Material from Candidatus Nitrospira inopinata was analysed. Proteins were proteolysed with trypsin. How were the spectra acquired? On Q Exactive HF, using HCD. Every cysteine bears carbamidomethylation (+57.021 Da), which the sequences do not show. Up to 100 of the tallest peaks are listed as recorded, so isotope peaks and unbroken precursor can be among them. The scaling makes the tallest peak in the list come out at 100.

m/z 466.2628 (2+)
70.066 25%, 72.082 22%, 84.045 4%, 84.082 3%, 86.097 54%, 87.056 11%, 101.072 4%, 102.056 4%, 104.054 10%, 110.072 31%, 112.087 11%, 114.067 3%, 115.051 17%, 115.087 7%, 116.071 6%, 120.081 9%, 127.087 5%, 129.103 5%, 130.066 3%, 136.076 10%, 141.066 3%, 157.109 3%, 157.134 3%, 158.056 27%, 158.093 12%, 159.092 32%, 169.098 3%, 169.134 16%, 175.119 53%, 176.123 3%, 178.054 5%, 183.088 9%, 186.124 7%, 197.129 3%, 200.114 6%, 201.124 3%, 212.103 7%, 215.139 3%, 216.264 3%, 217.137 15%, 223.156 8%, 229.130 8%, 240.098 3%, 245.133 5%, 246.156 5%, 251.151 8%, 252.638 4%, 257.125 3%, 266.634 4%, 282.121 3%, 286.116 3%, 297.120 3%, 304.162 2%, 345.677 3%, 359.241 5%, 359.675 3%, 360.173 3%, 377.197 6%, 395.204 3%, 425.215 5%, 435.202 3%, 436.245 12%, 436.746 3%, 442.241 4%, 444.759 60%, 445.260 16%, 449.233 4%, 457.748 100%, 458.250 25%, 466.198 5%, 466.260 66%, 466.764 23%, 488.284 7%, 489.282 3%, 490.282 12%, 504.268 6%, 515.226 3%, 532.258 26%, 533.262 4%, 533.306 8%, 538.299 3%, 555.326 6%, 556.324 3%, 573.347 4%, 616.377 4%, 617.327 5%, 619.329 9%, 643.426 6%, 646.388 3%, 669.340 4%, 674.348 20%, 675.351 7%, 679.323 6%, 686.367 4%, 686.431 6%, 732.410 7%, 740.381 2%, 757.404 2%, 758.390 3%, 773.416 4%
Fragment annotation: y1 at 175.119 | y2 at 246.156 | y3 at 377.197 | y4 at 490.282 | y5 at 619.329 | y6 at 732.410 | b1 at 200.114 | b3 at 442.241 | b4 at 555.326 | b5 at 686.367 | b6 at 757.404 | y1-H2O at 157.109 | y1-NH3 at 158.093 | y2-NH3 at 229.130 | y3-NH3 at 360.173 | b3-NH3 at 425.215 | b4-NH3 at 538.299 | b5-NH3 at 669.340 | b6-NH3 at 740.381 | p-NH3 2+ at 457.748 | p 2+ at 466.260 | imm(E-H2O) at 84.045 | imm(L/I) at 86.097 | imm(E) at 102.056 | imm(M) at 104.054 | imm(R-NH3) at 112.087 | y1 isotope at 176.123 | p-NH3 2+ isotope at 458.250 | p 2+ isotope at 466.764 | b4 isotope at 556.324
Shortlist: {"[Carbamyl]-RIEIMAR": "85%", "something unlisted": "15%"}
Modifications: carbamylation on the N-terminus
Chemical formula: C38H70N14O11S
Cleavages seen: 6 of 6
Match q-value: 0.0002
Protein match: histidine kinase (NITINOP_0183, A0A0S4KLB9)
Location: 166-172
Species: Candidatus Nitrospira
Measured neutral mass: 930.511 Da